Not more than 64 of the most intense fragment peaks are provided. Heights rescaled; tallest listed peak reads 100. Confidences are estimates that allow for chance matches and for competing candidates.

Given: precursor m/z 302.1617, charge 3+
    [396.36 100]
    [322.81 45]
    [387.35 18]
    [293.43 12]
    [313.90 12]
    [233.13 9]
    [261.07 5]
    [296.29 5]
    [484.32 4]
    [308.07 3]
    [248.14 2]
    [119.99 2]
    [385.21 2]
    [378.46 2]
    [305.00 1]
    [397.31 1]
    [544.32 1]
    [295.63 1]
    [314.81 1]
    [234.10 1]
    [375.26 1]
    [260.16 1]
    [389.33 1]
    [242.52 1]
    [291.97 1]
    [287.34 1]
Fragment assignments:
248.14: y2
484.32: y4
322.81: y5++
396.36: y6++
261.07: b2
313.90: y5-H2O++
387.35: y6-H2O++
233.13: a2
296.29: p-H2O+++
Possible sequences:
1) LFC[Carbamidomethyl]VHTK (prob. 0.99)
Formula: C41H65N11O10S; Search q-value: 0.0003; Protein match: Enhancer of mRNA-decapping protein 4 (EDC4, Q6P2E9); Protein's organism: Homo sapiens; Order not fixed by the main ion series: V4-H5, T6-K7

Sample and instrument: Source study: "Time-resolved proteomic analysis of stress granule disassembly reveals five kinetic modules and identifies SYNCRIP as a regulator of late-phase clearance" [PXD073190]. The sample derives from Homo sapiens. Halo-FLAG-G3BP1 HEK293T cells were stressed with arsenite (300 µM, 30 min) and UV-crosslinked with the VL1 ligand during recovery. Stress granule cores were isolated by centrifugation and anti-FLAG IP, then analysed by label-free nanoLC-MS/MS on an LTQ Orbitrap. The sample: strain: HEK293T; material: stress granule cores (cells); genotype: Halo-FLAG-G3BP1 expression; treatment: sodium arsenite stress then recovery, VL1 UV crosslinking; dose: 300 µM arsenite, 30 min; extract: anti-FLAG immunoprecipitation of G3BP1-proximal proteins. The proteins underwent trypsin digestion. Run on LTQ Orbitrap, fragmented with CID. Expect fragment mass errors of up to 0.5 m/z.